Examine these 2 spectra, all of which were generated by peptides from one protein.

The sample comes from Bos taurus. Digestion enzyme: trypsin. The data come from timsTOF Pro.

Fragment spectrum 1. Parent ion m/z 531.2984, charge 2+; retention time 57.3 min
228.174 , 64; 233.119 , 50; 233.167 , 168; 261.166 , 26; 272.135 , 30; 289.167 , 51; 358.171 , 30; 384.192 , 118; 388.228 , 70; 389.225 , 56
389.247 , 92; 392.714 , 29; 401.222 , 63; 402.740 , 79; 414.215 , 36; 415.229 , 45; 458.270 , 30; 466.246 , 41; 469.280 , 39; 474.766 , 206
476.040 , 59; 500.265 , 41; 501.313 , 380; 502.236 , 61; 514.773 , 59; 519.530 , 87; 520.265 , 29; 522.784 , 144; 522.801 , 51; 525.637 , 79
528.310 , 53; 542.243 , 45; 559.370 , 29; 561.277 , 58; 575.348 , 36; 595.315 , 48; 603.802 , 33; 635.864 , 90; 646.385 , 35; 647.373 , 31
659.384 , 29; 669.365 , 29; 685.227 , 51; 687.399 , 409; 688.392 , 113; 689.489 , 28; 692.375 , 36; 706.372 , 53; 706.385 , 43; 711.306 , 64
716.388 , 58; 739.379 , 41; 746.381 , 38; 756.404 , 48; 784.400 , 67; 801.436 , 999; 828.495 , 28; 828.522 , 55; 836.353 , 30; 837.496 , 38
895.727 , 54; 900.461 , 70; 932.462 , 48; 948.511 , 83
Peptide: LFNWLVNR - 99%
Assigned peaks: 289.167 [y2], 388.228 [y3], 501.313 [y4], 687.399 [y5], 801.436 [y6], 401.222 [y6++], 948.511 [y7], 561.277 [b4], 272.135 [y2-NH3], 784.400 [y6-NH3], 392.714 [y6-NH3++], 466.246 [y7-NH3++], 358.171 [b3-NH3], 756.404 [b6-NH3], 233.167 [a2], 522.784 [parent-NH3++], 414.215 [int. NWL]

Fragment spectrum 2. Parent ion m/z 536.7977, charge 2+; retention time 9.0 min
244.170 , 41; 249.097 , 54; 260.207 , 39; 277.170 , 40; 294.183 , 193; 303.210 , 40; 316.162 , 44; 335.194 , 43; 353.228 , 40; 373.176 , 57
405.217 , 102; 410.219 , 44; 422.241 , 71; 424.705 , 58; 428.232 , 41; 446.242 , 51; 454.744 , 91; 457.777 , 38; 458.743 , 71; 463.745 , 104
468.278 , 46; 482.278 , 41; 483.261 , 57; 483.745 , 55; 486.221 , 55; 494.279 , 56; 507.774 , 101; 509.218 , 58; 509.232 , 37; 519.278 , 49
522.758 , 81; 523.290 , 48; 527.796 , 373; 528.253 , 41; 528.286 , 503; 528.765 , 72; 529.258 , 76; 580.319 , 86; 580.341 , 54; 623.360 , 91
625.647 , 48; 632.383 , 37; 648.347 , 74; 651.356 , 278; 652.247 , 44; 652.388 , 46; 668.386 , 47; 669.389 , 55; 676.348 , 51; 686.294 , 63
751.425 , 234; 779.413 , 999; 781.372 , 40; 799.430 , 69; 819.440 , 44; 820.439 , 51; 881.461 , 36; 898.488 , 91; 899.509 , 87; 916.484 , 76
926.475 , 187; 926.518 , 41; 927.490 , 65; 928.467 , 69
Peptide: RPPTAGAQFK - 99%
Assigned peaks: 294.183 [y2], 422.241 [y3], 819.440 [y8], 410.219 [y8++], 916.484 [y9], 458.743 [y9++], 523.290 [b5], 580.319 [b6], 651.356 [b7], 779.413 [b8], 926.475 [b9], 463.745 [b9++], 405.217 [y3-NH3], 898.488 [y9-H2O], 454.744 [b9-H2O++], 623.360 [a7], 527.796 [parent-H2O++], 528.286 [parent-NH3++]

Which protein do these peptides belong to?
Unconventional myosin-Ia (MYO1A, P10568).

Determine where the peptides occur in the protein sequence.
LFNWLVNR (353-360), RPPTAGAQFK (559-568).

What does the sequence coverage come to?
Coverage 2% (18/1043 residues).